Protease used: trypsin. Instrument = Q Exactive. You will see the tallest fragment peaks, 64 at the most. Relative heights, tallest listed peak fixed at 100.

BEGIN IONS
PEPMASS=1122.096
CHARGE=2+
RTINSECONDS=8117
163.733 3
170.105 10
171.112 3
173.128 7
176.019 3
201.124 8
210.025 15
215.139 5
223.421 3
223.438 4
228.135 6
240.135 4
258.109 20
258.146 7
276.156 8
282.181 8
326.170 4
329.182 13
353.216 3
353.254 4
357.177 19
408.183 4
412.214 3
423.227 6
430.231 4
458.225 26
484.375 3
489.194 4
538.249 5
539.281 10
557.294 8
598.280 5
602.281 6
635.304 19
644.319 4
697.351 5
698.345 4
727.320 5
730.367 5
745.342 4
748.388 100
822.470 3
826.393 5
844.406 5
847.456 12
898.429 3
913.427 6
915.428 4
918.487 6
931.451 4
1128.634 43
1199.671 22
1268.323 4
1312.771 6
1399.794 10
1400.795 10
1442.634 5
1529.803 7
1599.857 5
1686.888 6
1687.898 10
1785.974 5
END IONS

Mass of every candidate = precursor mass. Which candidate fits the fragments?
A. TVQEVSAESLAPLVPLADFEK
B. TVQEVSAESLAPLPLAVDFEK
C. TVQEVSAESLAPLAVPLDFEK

Answer: C

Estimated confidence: confident
Fragment ions:
- 748.388: y6
- 1128.634: y10
- 458.225: b4
- 1199.671: y11
- 258.109: int. QE
- 357.177: int. VQE
- 329.182: b3
- 847.456: y7
- 1400.795: y13 isotope
- 1399.794: y13
- 1687.898: b17-18
- 539.281: b5-18
- 557.294: b5
- 282.181: int. LAP
- 201.124: b2
- 276.156: y2
- 173.128: a2
- 258.146: y2-18
- 1686.888: y16
- 1312.771: y12
- 913.427: b9-18
- 918.487: y8
- 602.281: int. PLDFE
- 228.135: int. VQ
- 423.227: y3
- 538.249: y4
- 1599.857: y15
- 826.393: b8-18
- 730.367: y6-18
- 697.351: b7-18
- 844.406: b8
- 1785.974: y17
- 644.319: b6
- 931.451: b9
- 326.170: int. PLD
- 430.231: a4
- 698.345: b7-17
- 171.112: int. AV